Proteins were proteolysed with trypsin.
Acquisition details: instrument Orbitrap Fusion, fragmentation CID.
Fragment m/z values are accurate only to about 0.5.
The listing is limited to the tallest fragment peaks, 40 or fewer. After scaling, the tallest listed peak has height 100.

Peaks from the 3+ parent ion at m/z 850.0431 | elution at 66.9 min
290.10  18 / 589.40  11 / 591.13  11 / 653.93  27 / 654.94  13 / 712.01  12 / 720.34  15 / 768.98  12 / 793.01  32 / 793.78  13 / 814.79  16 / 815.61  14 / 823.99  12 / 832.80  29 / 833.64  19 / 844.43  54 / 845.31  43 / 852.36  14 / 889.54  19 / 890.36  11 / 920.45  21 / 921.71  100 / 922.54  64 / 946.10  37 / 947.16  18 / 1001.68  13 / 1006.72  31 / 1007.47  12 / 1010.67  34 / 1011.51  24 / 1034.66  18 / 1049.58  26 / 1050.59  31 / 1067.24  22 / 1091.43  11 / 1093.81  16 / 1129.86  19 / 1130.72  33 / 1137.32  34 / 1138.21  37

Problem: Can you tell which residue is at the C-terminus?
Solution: Arginine, symbol R.

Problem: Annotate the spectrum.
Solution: 290.10 (y2 +DR), 591.13 (y5 +GED), 720.34 (y6 +E), 920.45 (y8 +AE), 1049.58 (y9 +E), 589.40 (y10++ +K), 653.93 (y11++ +E), 768.98 (y13++ +DD), 832.80 (y14++ +K), 889.54 (y15++ +I), 946.10 (y16++ +L), 1010.67 (y17++ +E), 1067.24 (y18++ +L), 793.01 (y20+++ +DQ), 814.79 (b14++), 1129.86 (b20++), 823.99 (y14-H2O++), 1001.68 (y17-H2O++), 844.43 (parent-H2O+++)

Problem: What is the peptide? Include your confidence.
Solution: GDDQLELIKDDEKEAEEGEDDR [0.99]

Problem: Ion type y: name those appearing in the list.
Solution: y2, y5, y6, y8, y9, y10, y11, y13, y14, y15, y16, y17, y18 and y20.

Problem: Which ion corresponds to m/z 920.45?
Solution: m/z: 920.45 | Ion: y8 | Description: the last 8 residues (AEEGEDDR), charge 1+